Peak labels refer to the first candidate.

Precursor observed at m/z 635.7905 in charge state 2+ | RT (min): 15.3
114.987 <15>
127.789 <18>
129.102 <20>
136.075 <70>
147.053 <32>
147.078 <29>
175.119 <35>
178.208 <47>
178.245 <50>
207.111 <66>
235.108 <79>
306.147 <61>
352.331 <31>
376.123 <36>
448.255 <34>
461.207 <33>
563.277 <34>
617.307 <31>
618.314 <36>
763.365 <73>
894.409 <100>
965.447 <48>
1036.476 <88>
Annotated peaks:
y1	175.12
y4	448.26
y5	563.28
y7	763.37
y8	894.41
y9	965.45
y10	1036.48
b2	235.11
b3	306.15
a2	207.11
imm(Y)	136.08
Ranked matches: {"YAAAMEADSVSR": 0.99}
PTMs: none; Formula: C52H83N15O20S; Monoisotopic mass: 1269.5660 Da; Explained intensity: 64%; Bonds covered: 7 of 11; Protein match: Uncharacterized protein (I4F81_004754, A0ACC3BWU8); Protein positions: 606-617; Order not fixed by the main ion series: Y1-A2, E6-A7, S9-S11

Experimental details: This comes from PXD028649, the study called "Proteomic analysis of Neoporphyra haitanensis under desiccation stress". Taxonomy: Pyropia haitanensis. Recorded for this sample: material: thalli; treatment: desiccation to 5% relative water content. Proteins were proteolysed with trypsin. Instrument: Orbitrap Fusion Lumos; fragmentation: HCD.